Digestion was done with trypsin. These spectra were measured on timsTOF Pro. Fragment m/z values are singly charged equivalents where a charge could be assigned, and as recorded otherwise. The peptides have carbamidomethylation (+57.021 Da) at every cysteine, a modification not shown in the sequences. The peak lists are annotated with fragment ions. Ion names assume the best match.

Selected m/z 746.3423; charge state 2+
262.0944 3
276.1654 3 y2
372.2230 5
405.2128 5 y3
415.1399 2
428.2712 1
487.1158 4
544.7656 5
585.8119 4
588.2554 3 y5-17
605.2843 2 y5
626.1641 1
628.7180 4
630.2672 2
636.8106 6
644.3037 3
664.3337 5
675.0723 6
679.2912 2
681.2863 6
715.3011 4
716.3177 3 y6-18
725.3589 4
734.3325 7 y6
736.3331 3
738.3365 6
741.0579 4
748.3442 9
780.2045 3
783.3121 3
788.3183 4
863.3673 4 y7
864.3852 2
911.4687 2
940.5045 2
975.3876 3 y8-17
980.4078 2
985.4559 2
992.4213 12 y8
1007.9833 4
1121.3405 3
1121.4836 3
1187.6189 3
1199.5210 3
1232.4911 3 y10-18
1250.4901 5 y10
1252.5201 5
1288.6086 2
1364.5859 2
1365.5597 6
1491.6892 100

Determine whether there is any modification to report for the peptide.
Nope.

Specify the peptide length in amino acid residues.
12 residues in total.

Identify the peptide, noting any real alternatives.
KLEEEEEAEETR, probability 99%

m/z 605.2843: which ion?
Ion y5 is the peak at m/z 605.2843: the last 5 residues (AEETR), charge 1+.

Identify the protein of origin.
Dynein regulatory complex protein 10 (Iqcd, Q9D3V1), residues 112 to 123.

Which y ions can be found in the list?
y2, y3, y5, y6, y7, y8 and y10.

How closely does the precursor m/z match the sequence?
The mass error is -2.4 ppm, as the calculated m/z is 746.3441.